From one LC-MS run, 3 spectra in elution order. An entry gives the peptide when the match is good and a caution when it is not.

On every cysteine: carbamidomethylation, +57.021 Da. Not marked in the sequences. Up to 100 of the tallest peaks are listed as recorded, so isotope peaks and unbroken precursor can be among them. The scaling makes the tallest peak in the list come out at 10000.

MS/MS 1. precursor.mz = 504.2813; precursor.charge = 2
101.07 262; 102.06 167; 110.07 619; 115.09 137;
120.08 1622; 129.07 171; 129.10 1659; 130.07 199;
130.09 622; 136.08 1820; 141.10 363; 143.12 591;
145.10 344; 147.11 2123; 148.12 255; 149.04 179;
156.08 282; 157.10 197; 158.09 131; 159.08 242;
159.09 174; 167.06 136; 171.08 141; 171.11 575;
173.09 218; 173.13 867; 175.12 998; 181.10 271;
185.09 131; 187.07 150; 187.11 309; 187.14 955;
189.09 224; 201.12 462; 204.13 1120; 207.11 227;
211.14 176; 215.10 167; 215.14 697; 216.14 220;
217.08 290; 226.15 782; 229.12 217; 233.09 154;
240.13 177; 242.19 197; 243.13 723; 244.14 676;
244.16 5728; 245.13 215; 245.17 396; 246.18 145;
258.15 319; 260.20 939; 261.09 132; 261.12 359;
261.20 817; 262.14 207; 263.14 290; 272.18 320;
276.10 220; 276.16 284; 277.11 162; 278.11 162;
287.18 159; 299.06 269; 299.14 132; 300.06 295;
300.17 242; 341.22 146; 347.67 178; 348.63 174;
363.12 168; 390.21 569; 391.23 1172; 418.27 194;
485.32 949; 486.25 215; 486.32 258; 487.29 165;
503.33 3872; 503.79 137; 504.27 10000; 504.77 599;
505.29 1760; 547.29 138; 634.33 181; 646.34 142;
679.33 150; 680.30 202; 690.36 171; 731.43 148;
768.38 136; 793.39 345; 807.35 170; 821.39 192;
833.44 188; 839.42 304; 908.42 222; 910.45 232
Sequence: unknown
Precursor neutral mass: 1006.548 Da

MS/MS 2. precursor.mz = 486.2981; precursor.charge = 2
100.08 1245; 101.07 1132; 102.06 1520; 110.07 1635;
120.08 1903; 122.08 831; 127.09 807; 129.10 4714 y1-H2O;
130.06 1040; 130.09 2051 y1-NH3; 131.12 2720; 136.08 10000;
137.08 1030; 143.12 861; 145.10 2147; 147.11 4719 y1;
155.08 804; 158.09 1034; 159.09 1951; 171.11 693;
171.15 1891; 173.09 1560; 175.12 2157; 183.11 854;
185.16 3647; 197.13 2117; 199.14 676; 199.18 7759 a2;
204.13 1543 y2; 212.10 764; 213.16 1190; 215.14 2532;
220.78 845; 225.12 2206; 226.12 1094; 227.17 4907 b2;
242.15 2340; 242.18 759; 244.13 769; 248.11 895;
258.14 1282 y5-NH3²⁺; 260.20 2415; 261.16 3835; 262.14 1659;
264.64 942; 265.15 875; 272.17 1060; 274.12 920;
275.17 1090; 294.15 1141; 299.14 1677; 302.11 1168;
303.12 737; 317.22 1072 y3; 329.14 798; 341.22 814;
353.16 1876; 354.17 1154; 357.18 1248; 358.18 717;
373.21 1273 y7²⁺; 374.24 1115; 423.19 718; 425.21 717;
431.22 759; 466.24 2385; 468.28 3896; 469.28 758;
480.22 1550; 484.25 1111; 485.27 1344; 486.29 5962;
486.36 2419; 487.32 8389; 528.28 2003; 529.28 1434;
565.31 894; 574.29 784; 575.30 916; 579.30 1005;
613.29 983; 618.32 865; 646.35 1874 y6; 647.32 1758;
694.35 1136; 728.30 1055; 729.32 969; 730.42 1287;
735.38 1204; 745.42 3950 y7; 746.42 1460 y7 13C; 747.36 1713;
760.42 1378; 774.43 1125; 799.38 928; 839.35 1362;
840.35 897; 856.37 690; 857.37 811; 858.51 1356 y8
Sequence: ILVNNTLGK
Match confidence: high, 90%
Other candidates: none close
Backbone bonds with an ion: 6 of 8
Precursor neutral mass: 970.582 Da
Residues whose order the peaks leave open: N4-T6

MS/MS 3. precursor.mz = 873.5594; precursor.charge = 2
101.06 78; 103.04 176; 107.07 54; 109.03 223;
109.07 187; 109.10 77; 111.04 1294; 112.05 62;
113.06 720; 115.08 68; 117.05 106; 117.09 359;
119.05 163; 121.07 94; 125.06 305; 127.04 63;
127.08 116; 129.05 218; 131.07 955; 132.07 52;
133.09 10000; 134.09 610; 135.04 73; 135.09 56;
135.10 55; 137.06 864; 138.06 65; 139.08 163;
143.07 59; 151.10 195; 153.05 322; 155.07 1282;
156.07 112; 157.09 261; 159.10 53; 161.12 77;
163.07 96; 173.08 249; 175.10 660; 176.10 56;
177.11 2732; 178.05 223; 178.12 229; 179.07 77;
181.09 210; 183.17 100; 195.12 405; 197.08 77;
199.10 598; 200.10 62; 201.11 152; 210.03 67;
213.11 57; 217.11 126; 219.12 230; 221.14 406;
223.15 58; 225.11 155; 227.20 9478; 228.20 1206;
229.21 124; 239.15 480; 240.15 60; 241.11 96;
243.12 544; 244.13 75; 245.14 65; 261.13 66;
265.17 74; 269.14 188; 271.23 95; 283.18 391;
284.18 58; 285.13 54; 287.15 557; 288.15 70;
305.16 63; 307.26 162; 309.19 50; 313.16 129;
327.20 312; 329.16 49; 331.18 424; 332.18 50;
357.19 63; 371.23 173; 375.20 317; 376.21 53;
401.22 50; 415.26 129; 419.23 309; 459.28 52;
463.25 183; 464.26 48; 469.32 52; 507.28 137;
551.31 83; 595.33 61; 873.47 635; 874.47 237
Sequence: unidentified
Precursor neutral mass: 1745.104 Da

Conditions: The material is from Arabidopsis thaliana. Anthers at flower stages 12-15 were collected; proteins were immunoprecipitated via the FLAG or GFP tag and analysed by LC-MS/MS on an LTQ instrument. The sample: material: anthers; time: flower stage 12-15; genotype: QQS overexpression (35S:QQS-GFP); extract: anti-GFP immunoprecipitation. Cleaved with trypsin. The spectra come from LTQ, and fragmentation was by HCD.